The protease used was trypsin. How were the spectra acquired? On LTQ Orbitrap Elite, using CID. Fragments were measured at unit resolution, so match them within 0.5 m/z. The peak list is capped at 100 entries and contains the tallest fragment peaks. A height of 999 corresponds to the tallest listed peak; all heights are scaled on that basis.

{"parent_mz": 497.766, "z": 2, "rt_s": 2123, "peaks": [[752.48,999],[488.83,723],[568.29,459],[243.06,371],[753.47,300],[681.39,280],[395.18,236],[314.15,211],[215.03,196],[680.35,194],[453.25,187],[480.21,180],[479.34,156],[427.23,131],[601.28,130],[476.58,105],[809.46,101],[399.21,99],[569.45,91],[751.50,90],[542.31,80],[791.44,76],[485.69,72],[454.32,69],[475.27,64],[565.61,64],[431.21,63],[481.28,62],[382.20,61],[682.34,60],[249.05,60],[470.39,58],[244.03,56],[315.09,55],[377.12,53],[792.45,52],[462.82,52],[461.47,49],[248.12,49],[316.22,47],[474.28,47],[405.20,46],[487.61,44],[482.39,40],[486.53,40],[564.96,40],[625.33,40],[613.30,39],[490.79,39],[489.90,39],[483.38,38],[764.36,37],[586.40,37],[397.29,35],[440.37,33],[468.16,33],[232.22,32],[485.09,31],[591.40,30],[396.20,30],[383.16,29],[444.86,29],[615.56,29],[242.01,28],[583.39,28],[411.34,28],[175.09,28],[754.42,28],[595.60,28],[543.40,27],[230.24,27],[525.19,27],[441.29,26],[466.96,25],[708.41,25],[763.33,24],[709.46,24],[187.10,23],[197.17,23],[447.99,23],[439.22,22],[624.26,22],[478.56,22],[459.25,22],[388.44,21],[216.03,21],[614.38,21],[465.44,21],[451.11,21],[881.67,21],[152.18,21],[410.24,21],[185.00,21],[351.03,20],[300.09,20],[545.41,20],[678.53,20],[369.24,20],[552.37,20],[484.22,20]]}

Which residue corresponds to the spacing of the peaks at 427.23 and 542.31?
A difference of 115.08 is observed; it matches aspartate (D), residue mass 115.03.

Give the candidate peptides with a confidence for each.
{"LEALDANSR[Label:13C(6)]": "99%"}

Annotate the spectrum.
y3 = 382.20; y4 = 453.25; y5 = 568.29; y6 = 681.39; y7 = 752.48; b2 = 243.06; b3 = 314.15; b4 = 427.23; b5 = 542.31; b6 = 613.30; a2 = 215.03; precursor-H2O²⁺ = 488.83; y4 isotope = 454.32; b5 isotope = 543.40; y5 isotope = 569.45; b6 isotope = 614.38; y6 isotope = 682.34; y7 isotope = 753.47

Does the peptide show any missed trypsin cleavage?
No missed cleavages.

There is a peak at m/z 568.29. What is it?
At m/z 568.29 the ion is y5, which denotes the last 5 residues (DANSR), charge 1+.

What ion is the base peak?
The annotation at m/z 752.48 is y7, which stands for the last 7 residues (ALDANSR), charge 1+.

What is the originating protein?
Clathrin light chain A (CLTA, P09496), residues 121 to 129.